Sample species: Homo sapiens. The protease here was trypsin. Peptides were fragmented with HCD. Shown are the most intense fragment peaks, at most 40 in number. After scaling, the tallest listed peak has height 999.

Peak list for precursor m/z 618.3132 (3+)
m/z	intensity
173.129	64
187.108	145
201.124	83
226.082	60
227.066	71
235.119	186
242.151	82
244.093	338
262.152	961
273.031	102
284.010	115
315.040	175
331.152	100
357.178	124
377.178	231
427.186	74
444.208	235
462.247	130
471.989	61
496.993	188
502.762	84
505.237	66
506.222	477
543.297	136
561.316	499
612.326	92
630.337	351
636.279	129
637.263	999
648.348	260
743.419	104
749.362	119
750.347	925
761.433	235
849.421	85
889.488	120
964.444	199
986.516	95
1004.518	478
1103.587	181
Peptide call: HPNIVSLQDVLMQ[+0.9840]DSR [very strong, 99%]
PTMs: deamidation on Q13; Elemental formula: C78H129N23O27S; Error: +1.5 ppm; Organism: Homo sapiens; Observed mass: 1851.918 Da
Matched peaks: 262.152: y2, 377.178: y3, 506.222: y4, 637.263: y5, 750.347: y6, 849.421: y7, 964.444: y8, 235.119: b2, 462.247: b4, 561.316: b5, 648.348: b6, 761.433: b7, 889.488: b8, 1004.518: b9, 502.762: b9++, 1103.587: b10, 331.152: b3-H2O, 630.337: b6-H2O, 743.419: b7-H2O, 986.516: b9-H2O, 173.129: internal SL-CO, 187.108: internal VS, 201.124: internal SL, 242.151: internal LQ, 244.093: internal QD, 357.178: internal LQD, 444.208: internal SLQD